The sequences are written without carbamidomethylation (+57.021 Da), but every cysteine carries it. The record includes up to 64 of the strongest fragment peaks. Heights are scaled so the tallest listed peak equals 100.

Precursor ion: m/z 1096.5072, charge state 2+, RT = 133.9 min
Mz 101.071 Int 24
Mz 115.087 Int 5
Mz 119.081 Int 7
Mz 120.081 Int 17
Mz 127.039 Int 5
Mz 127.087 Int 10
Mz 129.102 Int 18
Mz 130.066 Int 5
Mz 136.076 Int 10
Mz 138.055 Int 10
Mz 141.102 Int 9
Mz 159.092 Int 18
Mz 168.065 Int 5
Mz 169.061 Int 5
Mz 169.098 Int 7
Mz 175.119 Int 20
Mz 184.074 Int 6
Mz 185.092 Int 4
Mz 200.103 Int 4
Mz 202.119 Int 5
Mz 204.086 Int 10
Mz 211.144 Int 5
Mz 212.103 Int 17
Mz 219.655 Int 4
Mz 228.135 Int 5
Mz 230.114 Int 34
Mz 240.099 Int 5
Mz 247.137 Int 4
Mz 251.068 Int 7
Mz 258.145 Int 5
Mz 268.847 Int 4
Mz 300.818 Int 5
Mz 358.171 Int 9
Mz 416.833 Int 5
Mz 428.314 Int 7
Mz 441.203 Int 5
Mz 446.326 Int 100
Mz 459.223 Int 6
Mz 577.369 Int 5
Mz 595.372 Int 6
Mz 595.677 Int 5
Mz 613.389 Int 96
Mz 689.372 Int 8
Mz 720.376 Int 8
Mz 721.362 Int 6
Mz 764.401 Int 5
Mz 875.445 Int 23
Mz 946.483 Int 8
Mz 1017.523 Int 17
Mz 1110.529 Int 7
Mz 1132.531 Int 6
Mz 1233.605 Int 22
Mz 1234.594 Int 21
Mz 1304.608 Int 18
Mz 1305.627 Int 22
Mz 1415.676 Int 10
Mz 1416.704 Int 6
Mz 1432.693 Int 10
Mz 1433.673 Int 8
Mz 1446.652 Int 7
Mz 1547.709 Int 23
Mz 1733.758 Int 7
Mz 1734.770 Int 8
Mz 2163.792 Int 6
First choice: TQQTWDQATDAAWTNWLR (confidence 0.99)
Mods: none; Theoretical neutral mass: 2191.0083 Da; Order not fixed by the main ion series: T1-Q2, Q7-A8, T9-D10, T14-L17
Assigned peaks: 175.119: y1, 689.372: y5, 875.445: y6, 946.483: y7, 1017.523: y8, 1233.605: y10, 1432.693: y12, 1547.709: y13, 230.114: b2, 358.171: b3, 459.223: b4, 1415.676: y12-NH3, 212.103: b2-H2O, 441.203: b4-H2O, 202.119: a2, 101.071: imm(Q), 159.092: imm(W)

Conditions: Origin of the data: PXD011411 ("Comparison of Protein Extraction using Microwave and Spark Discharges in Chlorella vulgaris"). The sample was taken from Chlorella vulgaris. Recorded for this sample: material: whole cells; treatment: spark discharge; extract: pellet; time: directly processed. Digest: trypsin. The mass spectrometer used was Q Exactive, with HCD as the fragmentation method.